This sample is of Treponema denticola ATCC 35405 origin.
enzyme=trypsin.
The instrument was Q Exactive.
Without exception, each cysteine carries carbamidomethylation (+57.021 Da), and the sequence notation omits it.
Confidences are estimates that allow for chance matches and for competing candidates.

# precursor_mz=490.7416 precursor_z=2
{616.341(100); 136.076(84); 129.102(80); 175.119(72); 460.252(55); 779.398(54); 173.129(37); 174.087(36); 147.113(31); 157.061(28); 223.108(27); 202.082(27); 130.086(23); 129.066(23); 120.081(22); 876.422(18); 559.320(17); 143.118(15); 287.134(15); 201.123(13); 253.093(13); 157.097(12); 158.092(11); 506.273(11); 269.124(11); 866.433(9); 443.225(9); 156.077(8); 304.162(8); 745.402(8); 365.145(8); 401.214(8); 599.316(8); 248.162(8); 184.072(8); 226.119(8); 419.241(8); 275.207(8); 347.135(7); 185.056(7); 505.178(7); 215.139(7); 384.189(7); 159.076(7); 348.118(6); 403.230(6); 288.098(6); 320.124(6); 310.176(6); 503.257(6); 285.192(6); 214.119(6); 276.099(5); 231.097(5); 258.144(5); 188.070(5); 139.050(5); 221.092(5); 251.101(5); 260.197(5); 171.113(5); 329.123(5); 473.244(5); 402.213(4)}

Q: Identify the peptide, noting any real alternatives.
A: NSYGVGVER 99%

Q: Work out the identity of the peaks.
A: 129.102 [int(GV-CO)], 136.076 [immonium Y], 157.097 [int(GV)], 158.092 [y1-NH3], 174.087 [a2], 175.119 [y1], 184.072 [b2-H2O], 185.056 [b2-NH3], 202.082 [b2], 214.119 [int(GVG)], 221.092 [int(YG)], 223.108 [int(SY-CO)], 251.101 [int(SY)], 287.134 [y2-NH3], 304.162 [y2], 347.135 [b3-H2O], 348.118 [b3-NH3], 365.145 [b3], 403.230 [y3], 443.225 [y4-NH3], 460.252 [y4], 559.320 [y5], 599.316 [y6-NH3], 616.341 [y6], 779.398 [y7], 866.433 [y8]

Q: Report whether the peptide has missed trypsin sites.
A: None.

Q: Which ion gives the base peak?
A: At m/z 616.341 the ion is y6, which denotes the last 6 residues (GVGVER), charge 1+.

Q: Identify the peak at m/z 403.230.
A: It is y3 at m/z 403.230: the last 3 residues (VER), charge 1+.

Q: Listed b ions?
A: b2 and b3.